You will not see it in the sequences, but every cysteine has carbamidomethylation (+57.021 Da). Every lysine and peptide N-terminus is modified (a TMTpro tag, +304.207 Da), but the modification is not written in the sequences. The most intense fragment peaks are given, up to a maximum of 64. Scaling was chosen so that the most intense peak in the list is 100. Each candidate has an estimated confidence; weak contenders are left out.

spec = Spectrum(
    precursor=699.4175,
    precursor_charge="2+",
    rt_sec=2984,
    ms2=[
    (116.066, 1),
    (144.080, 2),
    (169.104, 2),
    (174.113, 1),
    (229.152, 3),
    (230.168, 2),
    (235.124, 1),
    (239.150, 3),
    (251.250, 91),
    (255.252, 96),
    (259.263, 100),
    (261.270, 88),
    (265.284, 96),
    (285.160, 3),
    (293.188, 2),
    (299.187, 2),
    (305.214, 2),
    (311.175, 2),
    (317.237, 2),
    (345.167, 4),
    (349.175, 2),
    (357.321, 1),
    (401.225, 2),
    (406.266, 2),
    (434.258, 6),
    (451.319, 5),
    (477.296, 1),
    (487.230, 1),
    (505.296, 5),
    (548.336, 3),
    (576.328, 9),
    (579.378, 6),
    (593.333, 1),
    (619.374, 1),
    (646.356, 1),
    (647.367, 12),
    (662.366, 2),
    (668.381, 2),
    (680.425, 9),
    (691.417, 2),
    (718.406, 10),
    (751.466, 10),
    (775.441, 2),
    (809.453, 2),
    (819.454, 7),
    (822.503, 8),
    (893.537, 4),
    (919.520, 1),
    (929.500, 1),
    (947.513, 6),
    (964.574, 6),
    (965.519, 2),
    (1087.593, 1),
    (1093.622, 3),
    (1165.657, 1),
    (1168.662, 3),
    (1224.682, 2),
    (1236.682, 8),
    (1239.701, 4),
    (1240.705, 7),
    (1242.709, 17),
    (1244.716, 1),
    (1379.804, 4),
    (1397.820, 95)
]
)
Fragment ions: 305.214 -> whole tag, 406.266 -> a1, 434.258 -> b1, 451.319 -> y1, 477.296 -> a2, 505.296 -> b2, 548.336 -> a3, 576.328 -> b3, 579.378 -> y2, 619.374 -> a4, 647.367 -> b4, 680.425 -> y3, 718.406 -> b5, 751.466 -> y4, 819.454 -> b6, 822.503 -> y5, 893.537 -> y6, 919.520 -> a7, 929.500 -> b7-H2O, 947.513 -> b7, 964.574 -> y7, 1397.820 -> precursor
Assignment: EAAAATQK
Probability: 90%
Not ruled out: none
Modified residues: only the fixed ones; Formula: C48[13C]14H106N12[15N]4O19; Precursor mass error: +2.4 ppm; Matched intensity: 27%; Cleavages seen: 7 of 7

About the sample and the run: The analysed material came from Cricetulus griseus. Conditions of this sample: run type: fraction series; strain: CHO-K1 GS; material: cells; extract: tryptic peptides, high pH reversed-phase fraction; fraction: fraction 2. Protease for the digest: trypsin. Instrument: timsTOF Pro.